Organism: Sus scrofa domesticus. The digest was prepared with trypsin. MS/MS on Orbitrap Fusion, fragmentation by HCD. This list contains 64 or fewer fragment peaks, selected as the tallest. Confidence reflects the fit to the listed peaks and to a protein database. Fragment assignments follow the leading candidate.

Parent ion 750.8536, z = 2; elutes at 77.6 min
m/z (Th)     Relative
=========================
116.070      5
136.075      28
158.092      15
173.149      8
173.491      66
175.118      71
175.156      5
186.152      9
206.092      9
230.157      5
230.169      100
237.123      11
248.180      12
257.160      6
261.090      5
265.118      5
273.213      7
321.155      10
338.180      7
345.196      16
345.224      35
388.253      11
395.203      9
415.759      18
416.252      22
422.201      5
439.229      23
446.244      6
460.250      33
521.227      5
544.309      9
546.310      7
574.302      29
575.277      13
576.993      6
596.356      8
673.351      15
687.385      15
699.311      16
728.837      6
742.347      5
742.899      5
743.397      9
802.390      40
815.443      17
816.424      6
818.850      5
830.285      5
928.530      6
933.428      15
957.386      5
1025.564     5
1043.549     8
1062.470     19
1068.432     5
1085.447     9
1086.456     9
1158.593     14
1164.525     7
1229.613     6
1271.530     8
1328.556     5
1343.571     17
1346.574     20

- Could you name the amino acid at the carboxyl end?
  Arginine (R)

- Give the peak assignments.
  230.169 -> intact tag; 175.118 -> y1; 802.390 -> b4; 136.075 -> immonium Y; 439.229 -> y3; 416.252 -> b1; 1062.470 -> b6; 699.311 -> y5; 673.351 -> b3; 158.092 -> y1-NH3; 933.428 -> b5; 388.253 -> a1; 321.155 -> y2-NH3; 1086.456 -> y8 M+1; 544.309 -> b2; 1085.447 -> y8; 338.180 -> y2; 1068.432 -> y8-NH3; 422.201 -> y3-NH3; 957.386 -> y7

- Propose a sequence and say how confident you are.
  [TMT6plex]-WQEEMETYR - confident, 99%

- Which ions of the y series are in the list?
  y1, y2, y3, y5, y7 and y8.